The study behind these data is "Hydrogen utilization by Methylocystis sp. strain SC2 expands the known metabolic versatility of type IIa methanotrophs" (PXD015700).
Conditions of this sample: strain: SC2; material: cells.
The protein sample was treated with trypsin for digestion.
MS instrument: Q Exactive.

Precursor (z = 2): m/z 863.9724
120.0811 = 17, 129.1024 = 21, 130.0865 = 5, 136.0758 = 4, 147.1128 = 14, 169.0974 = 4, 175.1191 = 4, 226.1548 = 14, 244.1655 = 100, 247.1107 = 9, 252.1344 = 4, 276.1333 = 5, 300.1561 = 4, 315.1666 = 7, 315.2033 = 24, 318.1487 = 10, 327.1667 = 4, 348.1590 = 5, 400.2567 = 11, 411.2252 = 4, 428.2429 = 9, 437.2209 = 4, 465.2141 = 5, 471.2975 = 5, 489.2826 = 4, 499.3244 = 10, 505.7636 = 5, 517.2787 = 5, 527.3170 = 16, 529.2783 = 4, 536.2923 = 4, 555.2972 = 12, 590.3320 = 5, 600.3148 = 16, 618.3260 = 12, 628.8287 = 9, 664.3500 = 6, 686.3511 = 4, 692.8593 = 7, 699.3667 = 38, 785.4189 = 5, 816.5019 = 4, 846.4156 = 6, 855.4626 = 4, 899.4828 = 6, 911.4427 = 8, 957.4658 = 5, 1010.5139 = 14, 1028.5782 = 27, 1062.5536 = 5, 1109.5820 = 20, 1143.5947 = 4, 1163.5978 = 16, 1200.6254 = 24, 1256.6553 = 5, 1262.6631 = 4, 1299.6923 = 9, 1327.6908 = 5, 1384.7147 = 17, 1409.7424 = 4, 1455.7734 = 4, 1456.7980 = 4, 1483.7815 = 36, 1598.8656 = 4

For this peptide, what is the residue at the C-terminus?
Lysine, K.

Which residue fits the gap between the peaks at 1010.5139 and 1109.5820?
The residue mass of valine (V) is 99.0684, which matches the gap of 99.0681.

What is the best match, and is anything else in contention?
KGELVGDPDVVFAGVPK
Estimated probability: 99%

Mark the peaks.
{"120.0811": "F immonium", "129.1024": "y1-H2O", "130.0865": "y1-NH3", "147.1128": "y1", "169.0974": "b2-NH3", "226.1548": "y2-H2O", "244.1655": "y2", "276.1333": "internal-FAG", "300.1561": "internal-GEL", "315.1666": "b3", "400.2567": "y4", "411.2252": "b4-NH3", "471.2975": "y5", "499.3244": "a5", "505.7636": "b10^2", "527.3170": "b5", "555.2972": "b11^2", "628.8287": "b12^2", "664.3500": "b13^2", "692.8593": "b14^2", "699.3667": "b7", "816.5019": "y8", "855.4626": "prec-NH3^2", "911.4427": "b9", "1010.5139": "b10", "1028.5782": "y10", "1109.5820": "b11", "1143.5947": "y11", "1200.6254": "y12", "1256.6553": "b12", "1299.6923": "y13", "1327.6908": "b13", "1384.7147": "b14", "1483.7815": "b15"}

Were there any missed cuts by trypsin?
Yes, 1; the enzyme did not cut after K1.

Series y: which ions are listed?
y1, y2, y4, y5, y8, y10, y11, y12 and y13.